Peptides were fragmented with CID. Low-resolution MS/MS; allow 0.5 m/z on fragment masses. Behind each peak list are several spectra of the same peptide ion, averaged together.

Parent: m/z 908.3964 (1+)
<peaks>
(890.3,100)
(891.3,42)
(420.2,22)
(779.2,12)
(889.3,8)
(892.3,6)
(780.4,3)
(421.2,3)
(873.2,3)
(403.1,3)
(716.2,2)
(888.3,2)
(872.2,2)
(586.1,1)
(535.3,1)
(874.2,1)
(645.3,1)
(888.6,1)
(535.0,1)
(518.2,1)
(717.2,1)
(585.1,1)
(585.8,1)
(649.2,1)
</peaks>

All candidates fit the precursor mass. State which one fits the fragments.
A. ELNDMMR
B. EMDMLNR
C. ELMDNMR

C, peptide ELMDNMR. The matched b and y ions number 1 for A, 1 for B and 3 for C.

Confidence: high
Labelled peaks: 420.2 (y3), 421.2 (y3 M+1), 716.2 (b6-H2O), 779.2 (y6), 890.3 (p-H2O)